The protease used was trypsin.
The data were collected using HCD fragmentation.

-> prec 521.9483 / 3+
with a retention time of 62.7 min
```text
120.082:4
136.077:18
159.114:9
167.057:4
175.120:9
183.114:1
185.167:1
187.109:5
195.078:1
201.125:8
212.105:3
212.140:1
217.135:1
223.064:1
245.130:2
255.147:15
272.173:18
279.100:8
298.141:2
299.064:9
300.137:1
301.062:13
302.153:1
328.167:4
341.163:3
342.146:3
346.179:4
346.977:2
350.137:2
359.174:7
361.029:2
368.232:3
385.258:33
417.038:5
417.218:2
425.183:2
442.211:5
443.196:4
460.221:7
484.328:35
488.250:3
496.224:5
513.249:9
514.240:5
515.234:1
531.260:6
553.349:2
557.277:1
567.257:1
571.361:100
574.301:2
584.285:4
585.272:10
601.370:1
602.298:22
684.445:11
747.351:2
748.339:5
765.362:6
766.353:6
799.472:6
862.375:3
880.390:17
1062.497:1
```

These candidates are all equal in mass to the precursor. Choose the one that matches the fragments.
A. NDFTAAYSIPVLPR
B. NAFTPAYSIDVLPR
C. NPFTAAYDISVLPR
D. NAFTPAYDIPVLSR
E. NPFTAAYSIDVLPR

Pick C, NPFTAAYDISVLPR. How many b and y ions match? 4 for A, 8 for B, 14 for C, 8 for D and 11 for E.

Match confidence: 0.99
Peak labels:
120.082	immonium F
136.077	immonium Y
159.114	internal-SV-CO
175.120	y_1
183.114	internal-IS-H2O
187.109	internal-SV
195.078	b_2-NH3
201.125	internal-IS
212.105	b_2
217.135	internal-PF-CO
245.130	internal-PF
255.147	y_2-NH3
272.173	y_2
279.100	internal-YD
328.167	internal-PFT-H2O
341.163	b_3-H2O
342.146	b_3-NH3
346.179	internal-PFT
350.137	internal-AYD
359.174	b_3
368.232	y_3-NH3
385.258	y_3
417.218	internal-PFTA
442.211	b_4-H2O
443.196	b_4-NH3
460.221	b_4
484.328	y_4
513.249	b_5-H2O
531.260	b_5
553.349	y_5-H2O
571.361	y_5
574.301	a_6
584.285	b_6-H2O
585.272	b_6-NH3
602.298	b_6
684.445	y_6
747.351	b_7-H2O
748.339	b_7-NH3
765.362	b_7
799.472	y_7
862.375	b_8-H2O
880.390	b_8
1062.497	b_10-H2O